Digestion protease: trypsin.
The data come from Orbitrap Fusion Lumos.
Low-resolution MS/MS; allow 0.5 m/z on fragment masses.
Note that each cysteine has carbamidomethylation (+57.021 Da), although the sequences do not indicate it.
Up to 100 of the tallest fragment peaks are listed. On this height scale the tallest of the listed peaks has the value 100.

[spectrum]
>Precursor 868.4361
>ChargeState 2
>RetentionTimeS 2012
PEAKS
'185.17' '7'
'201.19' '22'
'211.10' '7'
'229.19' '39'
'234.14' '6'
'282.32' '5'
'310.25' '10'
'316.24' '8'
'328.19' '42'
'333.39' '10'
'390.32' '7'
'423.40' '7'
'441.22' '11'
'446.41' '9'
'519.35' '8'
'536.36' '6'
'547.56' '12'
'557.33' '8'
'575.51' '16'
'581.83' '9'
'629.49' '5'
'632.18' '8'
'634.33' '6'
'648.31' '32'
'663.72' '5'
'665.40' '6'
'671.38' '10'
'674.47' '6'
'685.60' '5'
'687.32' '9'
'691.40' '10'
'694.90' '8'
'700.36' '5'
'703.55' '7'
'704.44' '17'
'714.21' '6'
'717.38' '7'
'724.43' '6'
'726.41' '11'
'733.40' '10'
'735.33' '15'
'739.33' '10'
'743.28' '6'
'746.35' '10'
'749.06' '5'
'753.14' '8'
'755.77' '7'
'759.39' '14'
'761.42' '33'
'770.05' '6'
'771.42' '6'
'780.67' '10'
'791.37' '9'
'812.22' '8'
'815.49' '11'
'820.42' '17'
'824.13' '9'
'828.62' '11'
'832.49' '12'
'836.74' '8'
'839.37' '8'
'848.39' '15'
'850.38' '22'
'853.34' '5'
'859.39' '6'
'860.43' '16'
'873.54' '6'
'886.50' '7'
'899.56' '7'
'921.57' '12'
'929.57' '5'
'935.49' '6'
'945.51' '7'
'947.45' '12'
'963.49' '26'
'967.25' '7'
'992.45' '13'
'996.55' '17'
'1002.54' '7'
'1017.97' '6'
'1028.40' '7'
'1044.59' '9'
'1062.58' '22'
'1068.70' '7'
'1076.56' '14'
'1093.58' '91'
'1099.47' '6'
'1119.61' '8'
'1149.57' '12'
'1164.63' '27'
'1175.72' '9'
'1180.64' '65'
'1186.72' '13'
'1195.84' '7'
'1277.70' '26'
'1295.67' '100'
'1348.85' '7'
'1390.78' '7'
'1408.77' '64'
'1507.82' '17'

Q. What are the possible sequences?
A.
- EVVLDSPEYEEIVSK | almost certain

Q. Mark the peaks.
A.
234.14 → y2
333.39 → y3
446.41 → y4
575.51 → y5
704.44 → y6
996.55 → y8
1093.58 → y9
547.56 → y9²⁺
1180.64 → y10
1295.67 → y11
648.31 → y11²⁺
1408.77 → y12
1507.82 → y13
229.19 → b2
328.19 → b3
441.22 → b4
316.24 → y3-NH3
557.33 → y5-H2O
687.32 → y6-NH3
1076.56 → y9-NH3
1277.70 → y11-H2O
1390.78 → y12-H2O
211.10 → b2-H2O
310.25 → b3-H2O
423.40 → b4-H2O
201.19 → a2